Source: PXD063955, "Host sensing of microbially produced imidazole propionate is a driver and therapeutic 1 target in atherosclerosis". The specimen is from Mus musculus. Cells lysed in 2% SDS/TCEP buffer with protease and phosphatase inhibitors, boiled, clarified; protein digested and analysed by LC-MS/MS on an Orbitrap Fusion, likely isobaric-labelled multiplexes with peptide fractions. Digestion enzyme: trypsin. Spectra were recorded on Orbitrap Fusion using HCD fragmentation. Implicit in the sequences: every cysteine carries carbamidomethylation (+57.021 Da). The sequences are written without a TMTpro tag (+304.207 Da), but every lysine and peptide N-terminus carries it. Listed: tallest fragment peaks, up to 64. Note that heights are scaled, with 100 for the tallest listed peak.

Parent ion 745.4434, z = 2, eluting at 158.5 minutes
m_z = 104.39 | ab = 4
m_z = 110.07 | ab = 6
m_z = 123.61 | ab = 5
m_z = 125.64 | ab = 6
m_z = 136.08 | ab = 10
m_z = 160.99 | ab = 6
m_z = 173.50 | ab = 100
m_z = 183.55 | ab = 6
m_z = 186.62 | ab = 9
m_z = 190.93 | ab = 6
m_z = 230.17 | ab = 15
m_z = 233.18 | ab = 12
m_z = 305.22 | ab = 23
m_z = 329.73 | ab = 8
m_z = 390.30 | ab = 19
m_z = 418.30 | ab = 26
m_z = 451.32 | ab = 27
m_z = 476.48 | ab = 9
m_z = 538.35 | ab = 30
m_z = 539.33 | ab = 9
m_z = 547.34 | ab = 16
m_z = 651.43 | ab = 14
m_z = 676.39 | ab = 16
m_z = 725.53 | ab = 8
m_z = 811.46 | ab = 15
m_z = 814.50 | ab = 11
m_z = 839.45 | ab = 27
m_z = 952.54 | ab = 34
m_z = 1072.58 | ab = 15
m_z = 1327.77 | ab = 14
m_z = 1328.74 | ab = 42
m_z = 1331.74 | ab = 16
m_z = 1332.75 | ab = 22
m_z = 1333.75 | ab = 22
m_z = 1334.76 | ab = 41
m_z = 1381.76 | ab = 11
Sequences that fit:
1) IEEYISK 99%
Modified residues: only the fixed ones
Calculated monoisotopic mass: 1488.8685 Da
Explained intensity: 43%
Bonds covered: 6 of 6
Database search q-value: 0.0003
Source protein: U4/U6 small nuclear ribonucleoprotein Prp31 (Prpf31, Q8CCF0)
Residues: 67-73
Protein's organism: Mus musculus
Stretches of unproven order: none
Identified fragments: immonium Y 136.08, tag ion 305.22, a1 390.30, b1 418.30, y1 451.32, y2 538.35, b2 547.34, y3 651.43, b3 676.39, a4 811.46, y4 814.50, b4 839.45, b5 952.54, y6 1072.58